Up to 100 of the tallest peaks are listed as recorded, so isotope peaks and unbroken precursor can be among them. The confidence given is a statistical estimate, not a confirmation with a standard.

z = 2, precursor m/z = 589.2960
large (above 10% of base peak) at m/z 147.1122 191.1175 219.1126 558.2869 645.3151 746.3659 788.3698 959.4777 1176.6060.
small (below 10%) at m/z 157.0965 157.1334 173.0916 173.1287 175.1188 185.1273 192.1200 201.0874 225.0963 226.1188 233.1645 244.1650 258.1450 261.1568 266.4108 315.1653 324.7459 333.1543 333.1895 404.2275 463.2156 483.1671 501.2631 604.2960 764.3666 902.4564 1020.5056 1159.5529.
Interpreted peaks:
147.1122	y(1)
501.2631	y(4)
558.2869	y(5)
645.3151	y(6)
746.3659	y(7)
902.4564	y(9)
959.4777	y(10)
219.1126	b(2)
333.1543	b(4)
258.1450	y(2)-H2O
191.1175	a(2)
157.0965	int(GV)
226.1188	int(PQ)
315.1653	int(GGVT)
192.1200	a(2) isotope
Shortlist:
1. AFGGVTSGPQEK 99%
PTMs: none | Theoretical neutral mass: 1176.5775 Da | Precursor error: -0.0 ppm | Cleavages seen: 8 of 11 | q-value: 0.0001 | From protein: Very long-chain specific acyl-CoA dehydrogenase, mitochondrial (acdh-12, Q19057) | Organism: Caenorhabditis elegans | Order taken from the database: A1-F2, P9-E11

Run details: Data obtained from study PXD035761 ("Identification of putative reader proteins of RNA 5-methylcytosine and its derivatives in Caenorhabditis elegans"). The biological source of the sample is Caenorhabditis elegans. Recorded for this sample: material: whole worm lysate, RNA bait pulldown; time: gravid adult; medium: NGM plates with E. coli HB101. Digestion: trypsin. Data were collected on Q Exactive. Fragment peaks have been charge-reduced to 1+ wherever their charge could be determined.